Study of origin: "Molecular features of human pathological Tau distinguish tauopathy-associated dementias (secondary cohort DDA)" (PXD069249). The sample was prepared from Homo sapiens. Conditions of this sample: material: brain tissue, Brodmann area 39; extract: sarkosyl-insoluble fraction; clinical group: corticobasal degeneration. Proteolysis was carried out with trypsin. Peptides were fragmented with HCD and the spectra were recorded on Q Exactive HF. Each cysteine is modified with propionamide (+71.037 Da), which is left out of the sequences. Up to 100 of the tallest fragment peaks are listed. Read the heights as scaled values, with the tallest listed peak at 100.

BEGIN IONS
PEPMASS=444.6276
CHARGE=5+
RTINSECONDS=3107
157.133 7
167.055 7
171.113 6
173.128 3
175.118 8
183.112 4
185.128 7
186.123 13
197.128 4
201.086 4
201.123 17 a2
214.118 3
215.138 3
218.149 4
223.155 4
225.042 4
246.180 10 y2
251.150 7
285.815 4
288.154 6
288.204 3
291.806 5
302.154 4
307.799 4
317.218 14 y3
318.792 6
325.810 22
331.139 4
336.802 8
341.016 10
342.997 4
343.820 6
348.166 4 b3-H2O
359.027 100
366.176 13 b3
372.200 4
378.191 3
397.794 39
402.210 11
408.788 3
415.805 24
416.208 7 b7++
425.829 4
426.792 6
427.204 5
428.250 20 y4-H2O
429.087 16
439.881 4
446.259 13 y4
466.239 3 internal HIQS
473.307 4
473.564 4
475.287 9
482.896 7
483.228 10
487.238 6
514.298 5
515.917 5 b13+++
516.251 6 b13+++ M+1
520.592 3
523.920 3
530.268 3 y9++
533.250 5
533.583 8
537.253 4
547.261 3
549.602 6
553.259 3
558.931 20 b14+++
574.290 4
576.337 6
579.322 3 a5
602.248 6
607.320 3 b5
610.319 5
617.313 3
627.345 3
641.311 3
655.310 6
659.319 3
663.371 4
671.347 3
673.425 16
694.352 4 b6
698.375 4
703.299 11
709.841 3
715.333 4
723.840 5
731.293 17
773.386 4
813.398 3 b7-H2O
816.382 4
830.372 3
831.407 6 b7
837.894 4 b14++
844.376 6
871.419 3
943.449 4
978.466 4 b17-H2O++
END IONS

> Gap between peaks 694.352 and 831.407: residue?
The gap comes to 137.055. The residue that fits is histidine (H), residue mass 137.059.

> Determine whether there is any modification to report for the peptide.
Negative.

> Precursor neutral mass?
2218.102 Da, from (m/z − 1.00728) × 5.

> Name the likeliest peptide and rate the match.
DLHIQSHISENRDEVEAVK, 0.99

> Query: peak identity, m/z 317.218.
m/z 317.218 is due to y3, that is, the last 3 residues (AVK), charge 1+.

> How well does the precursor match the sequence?
The error is +1.7 ppm relative to the theoretical m/z of 444.6268.